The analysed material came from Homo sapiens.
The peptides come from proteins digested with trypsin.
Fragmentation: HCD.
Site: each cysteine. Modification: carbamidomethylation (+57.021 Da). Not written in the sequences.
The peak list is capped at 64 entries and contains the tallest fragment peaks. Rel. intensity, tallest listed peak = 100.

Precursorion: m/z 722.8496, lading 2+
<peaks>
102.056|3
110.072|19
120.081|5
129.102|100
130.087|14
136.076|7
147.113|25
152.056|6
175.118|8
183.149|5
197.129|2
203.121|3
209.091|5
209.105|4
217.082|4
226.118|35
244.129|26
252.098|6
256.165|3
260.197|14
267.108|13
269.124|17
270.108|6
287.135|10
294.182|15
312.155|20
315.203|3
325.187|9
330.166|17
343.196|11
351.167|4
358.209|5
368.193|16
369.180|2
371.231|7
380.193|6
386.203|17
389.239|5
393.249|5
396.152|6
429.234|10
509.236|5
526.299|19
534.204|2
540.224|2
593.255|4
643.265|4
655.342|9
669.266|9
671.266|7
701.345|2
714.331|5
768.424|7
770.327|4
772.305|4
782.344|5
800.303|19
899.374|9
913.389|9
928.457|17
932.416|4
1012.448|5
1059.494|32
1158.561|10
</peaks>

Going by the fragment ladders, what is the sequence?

From precursor m/z 722.8496 and charge 2+, the neutral mass comes to 1443.685 Da.

y series, C-terminal residue first, counted from water plus a proton (19.018):
y1 147.113: +128.095 = K
y2 260.197: +113.084 = L/I
y3 389.239: +129.042 = E
y4 526.299: +137.060 = H
y5 655.342: +129.043 = E
y6 768.424: +113.082 = L/I
y7 928.457: +160.033 = C(+57.02)
y8 1059.494: +131.037 = M
y9 1158.561: +99.067 = V
Beyond the last y ion, up to the whole peptide (MH+): 286.13 = a gap of unknown composition

b ions: N-terminus first, starting mass one proton (1.007):
b? 287.135: +286.128 = a gap of unknown composition
b? 386.203: +99.068 = V

From these steps alone: [286.128]VMCLEHELK. L is written for L/I.

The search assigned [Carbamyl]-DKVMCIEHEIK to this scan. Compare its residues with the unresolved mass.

The gap of 286.128 is [Carbamyl]-DK, calculated 286.128.
Peptide mass: 1443.685 Da (calculated).

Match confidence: confident
Ions assigned:
- 147.11: y1
- 260.20: y2
- 389.24: y3
- 526.30: y4
- 655.34: y5
- 768.42: y6
- 928.46: y7
- 1059.49: y8
- 1158.56: y9
- 287.14: b2
- 386.20: b3
- 593.26: b9++
- 129.10: y1-H2O
- 130.09: y1-NH3
- 371.23: y3-H2O
- 269.12: b2-H2O
- 270.11: b2-NH3
- 368.19: b3-H2O
- 369.18: b3-NH3
- 358.21: a3
- 714.33: prec-NH3++
- 380.19: internal-IEH
- 396.15: internal-EHE
- 509.24: internal-IEHE
- 534.20: internal-MCIE
- 540.22: internal-CIEH
- 102.06: Imm-E
- 110.07: Imm-H